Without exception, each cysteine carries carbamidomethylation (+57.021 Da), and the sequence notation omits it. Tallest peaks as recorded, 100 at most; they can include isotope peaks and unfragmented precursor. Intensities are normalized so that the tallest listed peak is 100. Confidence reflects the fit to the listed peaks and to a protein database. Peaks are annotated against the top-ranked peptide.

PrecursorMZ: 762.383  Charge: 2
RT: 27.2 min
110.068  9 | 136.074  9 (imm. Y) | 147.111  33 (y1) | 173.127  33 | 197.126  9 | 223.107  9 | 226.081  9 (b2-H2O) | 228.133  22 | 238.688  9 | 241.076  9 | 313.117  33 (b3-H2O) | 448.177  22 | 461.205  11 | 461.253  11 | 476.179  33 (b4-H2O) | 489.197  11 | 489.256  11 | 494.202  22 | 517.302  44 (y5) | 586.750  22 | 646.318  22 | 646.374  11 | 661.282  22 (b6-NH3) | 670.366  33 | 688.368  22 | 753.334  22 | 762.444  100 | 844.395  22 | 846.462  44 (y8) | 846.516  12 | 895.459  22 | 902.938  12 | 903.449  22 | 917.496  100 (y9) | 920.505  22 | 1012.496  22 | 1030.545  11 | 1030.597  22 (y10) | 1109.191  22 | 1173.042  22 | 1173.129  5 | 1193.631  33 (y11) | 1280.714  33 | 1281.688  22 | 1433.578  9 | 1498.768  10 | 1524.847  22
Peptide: ENSYLASLEAIDAK [90%]
PTMs: none
Molecular formula: C66H106N16O25
Share of listed intensity explained: 35%
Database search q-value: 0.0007
Measured neutral mass: 1522.751 Da

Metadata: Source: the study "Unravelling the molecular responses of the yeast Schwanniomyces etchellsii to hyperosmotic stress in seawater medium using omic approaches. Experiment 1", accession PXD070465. Experimental condition: organism: Schwanniomyces etchellsii; strain: CECT 11406; material: yeast cells. The enzyme used for digestion was trypsin. The instrument in this experiment was TripleTOF 6600+.